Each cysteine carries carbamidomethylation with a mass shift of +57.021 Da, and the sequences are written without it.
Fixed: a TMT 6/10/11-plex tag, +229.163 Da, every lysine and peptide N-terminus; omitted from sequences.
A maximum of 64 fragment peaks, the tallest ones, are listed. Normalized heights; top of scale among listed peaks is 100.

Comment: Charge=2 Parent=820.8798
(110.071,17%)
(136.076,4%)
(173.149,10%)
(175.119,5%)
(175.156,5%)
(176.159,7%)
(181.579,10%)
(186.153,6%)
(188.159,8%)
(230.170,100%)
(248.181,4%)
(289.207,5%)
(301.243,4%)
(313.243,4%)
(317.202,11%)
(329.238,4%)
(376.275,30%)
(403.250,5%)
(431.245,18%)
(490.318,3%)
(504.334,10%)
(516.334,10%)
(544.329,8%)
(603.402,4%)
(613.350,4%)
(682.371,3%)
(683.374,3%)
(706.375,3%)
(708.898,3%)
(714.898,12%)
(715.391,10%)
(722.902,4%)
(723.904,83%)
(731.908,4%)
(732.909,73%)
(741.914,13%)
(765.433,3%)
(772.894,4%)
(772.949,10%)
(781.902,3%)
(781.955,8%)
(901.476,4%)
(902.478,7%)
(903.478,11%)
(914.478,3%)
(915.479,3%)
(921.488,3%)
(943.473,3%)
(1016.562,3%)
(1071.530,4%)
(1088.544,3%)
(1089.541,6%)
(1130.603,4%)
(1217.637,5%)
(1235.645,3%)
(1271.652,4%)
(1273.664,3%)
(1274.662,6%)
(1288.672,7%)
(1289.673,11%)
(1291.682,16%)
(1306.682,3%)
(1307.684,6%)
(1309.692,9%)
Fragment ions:
mz,ion
376.28,y1
504.33,y2
603.40,y3
317.20,b1
431.25,b2
544.33,b3
613.35,b4-H3PO4
289.21,a1
403.25,a2
516.33,a3
230.17,tag ion
Top hit: SNLS[Phospho]S[Phospho]CVQK
Assignment confidence: 99%
Close rivals: none in contention
Mods: phosphorylation on S4 and phosphorylation on S5
Formula: C56[13C]8H113N15[15N]2O26P2S
Error: +0.2 ppm
Intensity explained: 31%
From protein: Uncharacterized protein (PF3D7_1435600, Q8ILA8)
Position in protein: 419-427
Neutral mass: 1639.745 Da
Residues the ladder does not order: S4-C6

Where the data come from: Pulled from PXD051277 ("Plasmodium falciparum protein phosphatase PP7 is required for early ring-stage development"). Sample species: Plasmodium falciparum 3D7. Recorded for this sample: strain: 3D7 DiCre PP7-HA:loxP; material: schizonts (saponin-lysed parasite pellet); medium: RPMI 1640 with Albumax II in human erythrocytes; extract: SMOAC phosphopeptide enrichment, basic reversed-phase fractionation; tmt channels: vehicle (DMSO) vs rapamycin-induced PP7 disruption, 5 each; fraction: fraction 4. The sample was digested using trypsin. The spectra come from Orbitrap Eclipse, and fragmentation was by HCD.